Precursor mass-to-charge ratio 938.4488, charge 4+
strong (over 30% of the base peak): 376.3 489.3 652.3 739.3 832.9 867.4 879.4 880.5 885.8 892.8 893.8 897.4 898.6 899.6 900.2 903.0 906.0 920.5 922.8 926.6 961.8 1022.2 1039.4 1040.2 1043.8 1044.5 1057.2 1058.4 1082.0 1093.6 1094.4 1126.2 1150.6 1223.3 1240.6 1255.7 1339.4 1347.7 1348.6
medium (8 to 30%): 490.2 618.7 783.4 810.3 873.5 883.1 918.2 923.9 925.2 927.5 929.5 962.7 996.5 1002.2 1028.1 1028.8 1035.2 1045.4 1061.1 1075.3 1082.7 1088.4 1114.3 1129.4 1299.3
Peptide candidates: {"[TMT6plex]-S[Phospho]ADNLSC[Carbamidomethyl]PSPLNVM[Oxidation]EPVTELM[Oxidation]QEQSYLK[TMT6plex]": 0.65, "[TMT6plex]-SADNLS[Phospho]C[Carbamidomethyl]PSPLNVM[Oxidation]EPVTELM[Oxidation]QEQSYLK[TMT6plex]": 0.15, "[TMT6plex]-SADNLSC[Carbamidomethyl]PS[Phospho]PLNVM[Oxidation]EPVTELM[Oxidation]QEQSYLK[TMT6plex]": 0.15}
Localization is not certain.
Protein: Protein ITPRID2 (ITPRID2, P28290)
Location: 1055-1082
Taxon: Homo sapiens
Observed mass: 3749.766 Da
Marked peaks for the first candidate: 376.3: y1 | 489.3: y2 | 652.3: y3 | 739.3: y4 | 867.4: y5 | 996.5: y6 | 1044.5: y15++ | 1093.6: y16++ | 1150.6: y17++ | 1255.7: y19++ | 1299.3: y20++ | 1347.7: y21++ | 810.3: b5 | 783.4: b12++ | 1240.6: b20++ | 1039.4: b7-H2O | 897.4: b6 or b14-H2O++ | 490.2: y2 M+1 | 1040.2: b7-H2O M+1

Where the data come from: Biological source: Homo sapiens. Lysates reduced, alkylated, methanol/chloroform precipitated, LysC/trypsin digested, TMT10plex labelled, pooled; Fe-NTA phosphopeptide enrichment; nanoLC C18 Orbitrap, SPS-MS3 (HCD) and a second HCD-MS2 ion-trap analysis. Sample conditions: material: liver biopsy; clinical group: chronic hepatitis C virus infection; treatment: before and after direct-acting antiviral therapy mixed in TMT plex. The peptides were measured on Orbitrap Fusion. Fragment tolerance: 0.5 m/z.